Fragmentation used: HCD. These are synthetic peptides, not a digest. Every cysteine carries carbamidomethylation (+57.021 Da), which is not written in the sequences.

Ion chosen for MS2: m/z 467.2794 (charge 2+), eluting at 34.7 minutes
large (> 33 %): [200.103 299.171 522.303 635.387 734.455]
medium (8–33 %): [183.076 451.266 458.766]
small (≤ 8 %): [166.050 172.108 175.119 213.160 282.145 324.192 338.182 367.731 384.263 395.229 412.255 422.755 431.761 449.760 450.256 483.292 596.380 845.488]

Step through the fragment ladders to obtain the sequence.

From precursor m/z 467.2794 and charge 2+, the neutral mass comes to 932.544 Da.

y ions, from the C-terminus, starting at water plus a proton (19.018):
y1 175.119: +156.101 = R
y2 338.182: +163.063 = Y
y3 451.266: +113.084 = L/I
y4 522.303: +71.037 = A
y5 635.387: +113.084 = L/I
y6 734.455: +99.068 = V
What remains between the final y ion and the whole peptide (MH+)? 199.10 = a gap that could be A + Q

b series, read from the N-terminus, starting from a proton (1.007):
b2 200.103: +199.096 = a gap that could be A + Q
b3 299.171: +99.068 = V
b4 412.255: +113.084 = L/I
b5 483.292: +71.037 = A
b6 596.380: +113.088 = L/I
The whole peptide (MH+ - H2O) lies 319.16 above the last b ion, matching a gap that could be R + Y

That gives (199.096 Da)VLALYR; these steps do not settle the rest. Leu and Ile weigh the same, so both are written L.

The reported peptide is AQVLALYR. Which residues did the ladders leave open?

The gap of 199.096 is AQ, calculated 199.096.
Peptide mass: 932.544 Da (calculated).

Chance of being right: 99%
Assignments:
175.119	y_1
338.182	y_2
451.266	y_3
522.303	y_4
635.387	y_5
734.455	y_6
367.731	y_6^2+
431.761	y_7^2+
200.103	b_2
299.171	b_3
412.255	b_4
483.292	b_5
596.380	b_6
845.488	y_7-17
183.076	b_2-17
282.145	b_3-17
395.229	b_4-17
172.108	a_2
384.263	a_4
458.766	parent-17^2+
213.160	VL internal